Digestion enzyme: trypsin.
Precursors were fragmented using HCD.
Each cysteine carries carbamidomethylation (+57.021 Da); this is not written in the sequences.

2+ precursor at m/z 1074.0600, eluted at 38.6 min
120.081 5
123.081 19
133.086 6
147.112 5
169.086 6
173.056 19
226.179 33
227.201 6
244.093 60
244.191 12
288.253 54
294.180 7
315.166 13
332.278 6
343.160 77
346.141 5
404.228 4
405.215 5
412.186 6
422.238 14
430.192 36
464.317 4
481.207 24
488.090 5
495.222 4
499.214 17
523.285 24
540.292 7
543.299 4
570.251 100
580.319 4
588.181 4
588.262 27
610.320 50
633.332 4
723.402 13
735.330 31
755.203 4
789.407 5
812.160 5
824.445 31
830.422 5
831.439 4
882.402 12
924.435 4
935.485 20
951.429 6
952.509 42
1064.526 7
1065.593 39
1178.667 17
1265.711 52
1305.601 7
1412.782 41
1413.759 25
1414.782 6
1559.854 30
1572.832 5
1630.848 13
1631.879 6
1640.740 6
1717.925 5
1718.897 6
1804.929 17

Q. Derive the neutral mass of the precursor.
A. Neutral mass = 2 × (m/z − 1.00728) = 2146.105 Da.

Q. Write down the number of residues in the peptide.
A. 19 amino acid residues.

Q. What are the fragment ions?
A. imm(F) at 120.081 | y1 at 147.112 | b1 at 173.056 | b2 at 244.093 | y2 at 294.180 | a3 at 315.166 | b3 at 343.160 | y3-18 at 404.228 | y3-17 at 405.215 | b4-18 at 412.186 | y3 at 422.238 | b4 at 430.192 | b5-18 at 499.214 | y4 at 523.285 | b6-18 at 570.251 | b6 at 588.262 | y5 at 610.320 | y6 at 723.402 | b7 at 735.330 | y7 at 824.445 | b8 at 882.402 | y8-17 at 935.485 | b9-18 at 951.429 | y8 at 952.509 | y9 at 1065.593 | y10 at 1178.667 | y11 at 1265.711 | y12 at 1412.782 | y13 at 1559.854 | y15 at 1717.925 | y16 at 1804.929

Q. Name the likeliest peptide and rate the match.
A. {"(+43.01)-EAVSSAFFSLLQTLSTQFK": 0.99}

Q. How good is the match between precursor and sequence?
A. From the calculated m/z, 1074.0546, an error of +5.0 ppm follows.

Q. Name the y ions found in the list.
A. y1, y2, y3, y4, y5, y6, y7, y8, y9, y10, y11, y12, y13, y15 and y16.

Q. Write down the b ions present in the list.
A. b1, b2, b3, b4, b6, b7 and b8.